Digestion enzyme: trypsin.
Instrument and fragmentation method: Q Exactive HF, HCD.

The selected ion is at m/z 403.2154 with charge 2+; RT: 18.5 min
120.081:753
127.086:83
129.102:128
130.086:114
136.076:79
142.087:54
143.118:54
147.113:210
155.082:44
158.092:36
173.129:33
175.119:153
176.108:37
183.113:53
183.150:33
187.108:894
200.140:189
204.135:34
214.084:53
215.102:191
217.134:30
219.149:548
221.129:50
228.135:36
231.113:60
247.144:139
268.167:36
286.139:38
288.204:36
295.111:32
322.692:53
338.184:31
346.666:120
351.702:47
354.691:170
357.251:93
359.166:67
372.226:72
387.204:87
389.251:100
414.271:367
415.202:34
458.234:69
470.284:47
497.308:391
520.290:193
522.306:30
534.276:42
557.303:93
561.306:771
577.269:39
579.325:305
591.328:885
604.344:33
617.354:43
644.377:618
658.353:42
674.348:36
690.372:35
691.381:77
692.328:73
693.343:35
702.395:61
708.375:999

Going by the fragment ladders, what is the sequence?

Charge 2+ and m/z 403.2154 put the neutral mass of the precursor at 804.416 Da.

For the y series, read from the C-terminus and start from water plus a proton (19.018):
y1 175.119: +156.101 = R
y2 288.204: +113.085 = L/I
y3 389.251: +101.047 = T
y4 520.290: +131.039 = M
y5 591.328: +71.038 = A
Taking the last y ion from MH+ leaves 214.10 = possibly D + V

b ladder from the N-terminus, baseline proton = 1.007:
b2 215.102: +214.095 = possibly D + V
b3 286.139: +71.037 = A

These steps get as far as <gap 214.095>AMTLR, leaving the gaps open. Any L could be I.

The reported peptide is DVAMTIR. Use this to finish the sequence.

DV weighs 214.095, for the gap of 214.095.
The peptide's calculated mass is 804.416 Da.

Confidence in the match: firm
Assignments:
  158.092 y(1)-NH3
  175.119 y(1)
  187.108 a(2)
  215.102 b(2)
  286.139 b(3)
  288.204 y(2)
  372.226 y(3)-NH3
  389.251 y(3)
  520.290 y(4)
  591.328 y(5)